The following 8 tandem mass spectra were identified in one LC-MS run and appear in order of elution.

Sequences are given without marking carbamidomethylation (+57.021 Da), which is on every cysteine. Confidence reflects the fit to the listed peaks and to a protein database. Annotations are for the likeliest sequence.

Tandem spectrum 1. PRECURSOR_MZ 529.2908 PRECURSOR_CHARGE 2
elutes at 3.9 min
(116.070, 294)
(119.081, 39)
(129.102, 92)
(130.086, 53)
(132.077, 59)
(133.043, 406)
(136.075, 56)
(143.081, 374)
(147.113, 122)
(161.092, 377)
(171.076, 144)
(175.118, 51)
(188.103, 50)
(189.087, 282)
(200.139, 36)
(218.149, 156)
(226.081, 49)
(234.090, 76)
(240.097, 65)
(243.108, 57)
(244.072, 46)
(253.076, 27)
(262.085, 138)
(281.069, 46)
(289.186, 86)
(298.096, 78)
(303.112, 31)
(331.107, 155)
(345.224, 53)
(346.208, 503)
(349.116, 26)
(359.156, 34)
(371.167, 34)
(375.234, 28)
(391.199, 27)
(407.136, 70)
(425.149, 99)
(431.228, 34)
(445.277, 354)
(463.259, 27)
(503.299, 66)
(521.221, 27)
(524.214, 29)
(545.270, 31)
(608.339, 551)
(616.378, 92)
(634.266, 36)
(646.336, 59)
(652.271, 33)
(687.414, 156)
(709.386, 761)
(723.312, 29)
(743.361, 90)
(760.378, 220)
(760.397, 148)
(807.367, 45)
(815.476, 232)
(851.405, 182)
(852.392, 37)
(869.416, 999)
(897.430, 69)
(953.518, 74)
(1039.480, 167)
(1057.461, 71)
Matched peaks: 175.118 y1, 375.234 y3, 616.378 y5, 687.414 y6, 815.476 y7, 243.108 b2, 371.167 b3, 463.259 y8-H2O²⁺, 226.081 b2-NH3
What it could be: {"NQQAIQTVR": 0.90}
Chemical formula: C43H76N16O15 | Precursor neutral mass: 1056.567 Da

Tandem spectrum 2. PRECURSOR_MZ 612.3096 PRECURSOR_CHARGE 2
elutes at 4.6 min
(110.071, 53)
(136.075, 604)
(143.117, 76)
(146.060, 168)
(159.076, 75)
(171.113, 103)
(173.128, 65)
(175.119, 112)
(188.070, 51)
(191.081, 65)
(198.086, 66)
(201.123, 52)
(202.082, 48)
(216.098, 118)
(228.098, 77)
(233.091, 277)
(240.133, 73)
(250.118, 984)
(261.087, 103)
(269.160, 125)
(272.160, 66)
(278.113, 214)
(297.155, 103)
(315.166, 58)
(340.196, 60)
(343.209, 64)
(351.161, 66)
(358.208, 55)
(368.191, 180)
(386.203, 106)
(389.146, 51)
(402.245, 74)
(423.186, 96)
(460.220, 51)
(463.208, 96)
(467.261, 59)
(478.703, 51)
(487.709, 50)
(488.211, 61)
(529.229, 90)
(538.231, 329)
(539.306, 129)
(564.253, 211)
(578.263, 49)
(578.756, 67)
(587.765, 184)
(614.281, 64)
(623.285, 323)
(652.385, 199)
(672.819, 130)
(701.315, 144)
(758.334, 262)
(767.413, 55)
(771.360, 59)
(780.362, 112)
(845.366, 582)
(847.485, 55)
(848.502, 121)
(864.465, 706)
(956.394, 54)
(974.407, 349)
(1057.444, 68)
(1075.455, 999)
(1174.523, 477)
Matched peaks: 175.119 y1, 402.245 y3, 539.306 y4, 652.385 y5, 767.413 y6, 864.465 y7, 159.076 b2, 228.098 b3-H2O, 110.071 imm. H
What it could be: {"ASSNPDLHLNR": 0.90}
Chemical formula: C50H82N18O18 | Precursor neutral mass: 1222.605 Da

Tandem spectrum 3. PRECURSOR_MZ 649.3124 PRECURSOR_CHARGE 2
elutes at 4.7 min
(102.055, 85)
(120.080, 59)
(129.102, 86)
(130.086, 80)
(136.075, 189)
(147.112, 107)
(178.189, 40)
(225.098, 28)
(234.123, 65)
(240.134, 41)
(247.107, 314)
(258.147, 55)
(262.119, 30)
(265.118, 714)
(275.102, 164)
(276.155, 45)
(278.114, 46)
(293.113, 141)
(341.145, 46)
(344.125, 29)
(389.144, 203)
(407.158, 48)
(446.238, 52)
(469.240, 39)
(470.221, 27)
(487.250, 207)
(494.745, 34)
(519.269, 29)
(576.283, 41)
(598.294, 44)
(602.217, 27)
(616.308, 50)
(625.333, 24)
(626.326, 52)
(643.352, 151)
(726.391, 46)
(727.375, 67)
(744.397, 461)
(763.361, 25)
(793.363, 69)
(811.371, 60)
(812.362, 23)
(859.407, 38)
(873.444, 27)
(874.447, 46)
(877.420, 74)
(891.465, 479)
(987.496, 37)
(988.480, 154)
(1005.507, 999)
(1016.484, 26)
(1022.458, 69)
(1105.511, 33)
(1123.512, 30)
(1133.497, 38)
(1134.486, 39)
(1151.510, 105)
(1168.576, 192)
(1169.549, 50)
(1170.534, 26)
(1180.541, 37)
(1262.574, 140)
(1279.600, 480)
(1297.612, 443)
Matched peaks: 147.112 y1, 276.155 y2, 487.250 y4, 643.352 y5, 744.397 y6, 891.465 y7, 446.238 y7²⁺, 1005.507 y8, 1168.576 y9, 293.113 b2, 407.158 b3, 811.371 b6, 1022.458 b8, 1151.510 b9, 129.102 y1-H2O, 130.086 y1-NH3, 258.147 y2-H2O, 469.240 y4-H2O, 470.221 y4-NH3, 626.326 y5-NH3, 726.391 y6-H2O, 727.375 y6-NH3, 874.447 y7-NH3, 987.496 y8-H2O, 988.480 y8-NH3, 494.745 y8-NH3²⁺, 275.102 b2-H2O, 389.144 b3-H2O, 793.363 b6-H2O, 1133.497 b9-H2O, 1134.486 b9-NH3, 102.055 a1, 265.118 a2, 1123.512 a9, 1297.612 prec, 234.123 NF-CO internal, 262.119 NF internal, 278.114 YN internal, 341.145 PNE internal, 519.269 NFTR internal, 120.080 imm. F, 136.075 imm. Y
What it could be: {"EYNFTRPNEK": 0.99}
Chemical formula: C57H84N16O19 | Precursor neutral mass: 1296.610 Da

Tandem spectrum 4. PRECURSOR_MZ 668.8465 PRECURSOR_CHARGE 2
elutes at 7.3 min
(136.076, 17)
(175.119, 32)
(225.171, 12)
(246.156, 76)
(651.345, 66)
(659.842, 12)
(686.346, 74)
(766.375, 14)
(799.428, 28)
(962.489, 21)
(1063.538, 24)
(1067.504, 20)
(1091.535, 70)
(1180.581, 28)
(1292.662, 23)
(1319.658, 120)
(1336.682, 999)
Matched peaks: 175.119 y1, 246.156 y2, 651.345 y5, 766.375 y6, 1067.504 y9, 1180.581 y10, 686.346 b6, 799.428 b7, 962.489 b8, 1091.535 b9, 1063.538 a9, 659.842 prec-H2O²⁺, 1336.682 prec, 136.076 imm. Y
What it could be: {"RLTAEDLYEAR": 0.99}
Chemical formula: C57H93N17O20 | Precursor neutral mass: 1335.678 Da

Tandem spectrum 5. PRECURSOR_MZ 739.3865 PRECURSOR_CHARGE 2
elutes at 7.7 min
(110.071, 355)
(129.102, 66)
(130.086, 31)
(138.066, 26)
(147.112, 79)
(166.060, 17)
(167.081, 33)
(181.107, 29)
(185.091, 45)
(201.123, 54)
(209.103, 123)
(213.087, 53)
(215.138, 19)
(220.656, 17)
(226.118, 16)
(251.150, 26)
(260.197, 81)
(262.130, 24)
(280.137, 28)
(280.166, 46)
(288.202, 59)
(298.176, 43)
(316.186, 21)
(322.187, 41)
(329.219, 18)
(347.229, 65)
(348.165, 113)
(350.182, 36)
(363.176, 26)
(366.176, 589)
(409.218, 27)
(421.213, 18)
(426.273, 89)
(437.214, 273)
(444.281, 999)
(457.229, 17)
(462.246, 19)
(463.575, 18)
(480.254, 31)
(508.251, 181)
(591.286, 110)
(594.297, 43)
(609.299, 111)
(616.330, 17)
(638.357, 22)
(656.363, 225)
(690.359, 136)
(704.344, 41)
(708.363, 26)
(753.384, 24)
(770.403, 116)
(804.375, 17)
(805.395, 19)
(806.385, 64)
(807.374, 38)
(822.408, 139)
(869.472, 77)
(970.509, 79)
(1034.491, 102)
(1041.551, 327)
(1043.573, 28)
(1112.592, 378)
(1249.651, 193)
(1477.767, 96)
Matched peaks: 147.112 y1, 260.197 y2, 347.229 y3, 444.281 y4, 656.363 y6, 770.403 y7, 869.472 y8, 970.509 y9, 1041.551 y10, 1112.592 y11, 1249.651 y12, 366.176 b3, 437.214 b4, 508.251 b5, 609.299 b6, 708.363 b7, 822.408 b8, 1034.491 b10, 129.102 y1-H2O, 130.086 y1-NH3, 329.219 y3-H2O, 426.273 y4-H2O, 753.384 y7-NH3, 616.330 y12-H2O²⁺, 348.165 b3-H2O, 591.286 b6-H2O, 690.359 b7-H2O, 201.123 a2, 409.218 a4, 480.254 a5, 1477.767 prec, 167.081 PS-H2O internal, 181.107 HA-CO internal, 185.091 PS internal, 209.103 HA internal, 213.087 PD internal, 251.150 LH internal, 280.166 PSL-H2O internal, 298.176 PSL internal, 322.187 LHA internal, 110.071 imm. H
What it could be: {"DLHAATVNPDPSLK": 0.99}
Chemical formula: C64H104N18O22 | Precursor neutral mass: 1476.758 Da

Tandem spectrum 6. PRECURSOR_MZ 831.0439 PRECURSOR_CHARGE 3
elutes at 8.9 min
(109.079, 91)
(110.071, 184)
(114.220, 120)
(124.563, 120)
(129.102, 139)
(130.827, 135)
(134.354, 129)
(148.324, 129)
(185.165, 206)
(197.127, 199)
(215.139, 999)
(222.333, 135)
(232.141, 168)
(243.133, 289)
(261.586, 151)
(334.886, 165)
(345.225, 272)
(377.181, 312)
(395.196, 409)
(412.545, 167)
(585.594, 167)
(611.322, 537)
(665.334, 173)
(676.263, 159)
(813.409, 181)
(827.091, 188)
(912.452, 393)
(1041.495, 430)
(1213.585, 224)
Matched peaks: 232.141 y2, 345.225 y3, 611.322 y5, 912.452 y8, 1041.495 y9, 1213.585 y11, 243.133 b2, 215.139 a2, 110.071 imm. H
What it could be: {"EISTLANNQCM[Oxidation]ATESVDHELGR": 0.90}
Chemical formula: C99H163N31O40S2 | Precursor neutral mass: 2490.110 Da

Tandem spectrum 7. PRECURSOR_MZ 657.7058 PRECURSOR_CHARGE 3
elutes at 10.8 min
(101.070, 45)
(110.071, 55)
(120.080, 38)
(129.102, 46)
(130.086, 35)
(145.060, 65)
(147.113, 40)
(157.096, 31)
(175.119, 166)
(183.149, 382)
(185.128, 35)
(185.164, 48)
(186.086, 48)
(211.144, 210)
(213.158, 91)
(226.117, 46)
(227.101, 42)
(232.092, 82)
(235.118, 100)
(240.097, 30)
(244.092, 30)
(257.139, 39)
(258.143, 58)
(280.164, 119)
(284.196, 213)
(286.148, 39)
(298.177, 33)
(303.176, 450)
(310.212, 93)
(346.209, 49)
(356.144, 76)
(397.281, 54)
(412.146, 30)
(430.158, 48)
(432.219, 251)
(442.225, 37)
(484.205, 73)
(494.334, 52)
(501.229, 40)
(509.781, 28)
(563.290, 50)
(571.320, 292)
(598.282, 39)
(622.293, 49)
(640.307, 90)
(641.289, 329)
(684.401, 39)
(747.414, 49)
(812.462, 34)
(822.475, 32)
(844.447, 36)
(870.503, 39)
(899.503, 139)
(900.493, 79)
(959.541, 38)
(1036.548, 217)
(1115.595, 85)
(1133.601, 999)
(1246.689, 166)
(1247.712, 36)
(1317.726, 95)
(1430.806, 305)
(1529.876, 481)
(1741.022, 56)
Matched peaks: 147.113 y1, 346.209 y3, 571.320 y5, 684.401 y6, 812.462 y7, 899.503 y8, 1036.548 y9, 1133.601 y10, 1246.689 y11, 1317.726 y12, 1430.806 y13, 1529.876 y14, 870.503 y16²⁺, 145.060 b2, 232.092 b3, 442.225 b5, 129.102 y1-H2O, 130.086 y1-NH3, 258.143 y2-NH3, 509.781 y9-H2O²⁺, 1115.595 y10-H2O, 183.149 PI-CO internal, 185.128 LA internal, 185.164 IV-CO internal, 211.144 PI internal, 213.158 IV internal, 226.117 PQ internal, 235.118 PH internal, 280.164 SPI-H2O internal, 284.196 VLA internal, 298.177 SPI internal, 310.212 PIV internal, 397.281 IVLA internal, 494.334 PIVLA internal, 563.290 PHSQL internal, 101.070 imm. Q, 110.071 imm. H
What it could be: {"SGSPIVLALPHSQLPQAQK": 0.99}
Chemical formula: C88H147N25O26 | Precursor neutral mass: 1970.096 Da

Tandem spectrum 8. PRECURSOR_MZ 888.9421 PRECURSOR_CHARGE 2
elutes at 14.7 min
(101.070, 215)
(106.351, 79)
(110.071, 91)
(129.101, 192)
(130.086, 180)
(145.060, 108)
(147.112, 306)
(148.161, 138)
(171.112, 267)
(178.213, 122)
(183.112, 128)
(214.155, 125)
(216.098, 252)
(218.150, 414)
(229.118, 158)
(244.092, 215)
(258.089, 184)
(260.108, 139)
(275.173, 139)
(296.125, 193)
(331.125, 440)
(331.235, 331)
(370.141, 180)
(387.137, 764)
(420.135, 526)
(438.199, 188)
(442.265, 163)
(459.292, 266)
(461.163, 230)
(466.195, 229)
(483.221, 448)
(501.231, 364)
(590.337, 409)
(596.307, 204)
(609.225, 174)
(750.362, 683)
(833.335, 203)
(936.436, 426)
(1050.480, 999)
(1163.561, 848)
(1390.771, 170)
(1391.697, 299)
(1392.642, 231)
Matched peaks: 147.112 y1, 218.150 y2, 331.235 y3, 459.292 y4, 590.337 y5, 750.362 y6, 936.436 y7, 1050.480 y8, 1163.561 y9, 1391.697 y11, 171.112 b2, 501.231 b5, 129.101 y1-H2O, 130.086 y1-NH3, 442.265 y4-NH3, 483.221 b5-H2O, 596.307 b6-H2O, 145.060 GS internal, 216.098 SQ internal, 229.118 DL internal, 244.092 QD internal, 260.108 MQ internal, 331.125 SQD internal, 420.135 CMQ internal, 101.070 imm. Q
What it could be: {"LGSQDLLNWCMQIAK": 0.99}
Chemical formula: C77H125N21O23S2 | Precursor neutral mass: 1775.870 Da

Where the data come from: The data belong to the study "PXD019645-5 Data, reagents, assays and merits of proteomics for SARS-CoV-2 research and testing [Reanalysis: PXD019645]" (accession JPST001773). Protein cleavage by trypsin. MS used: Orbitrap Fusion Lumos.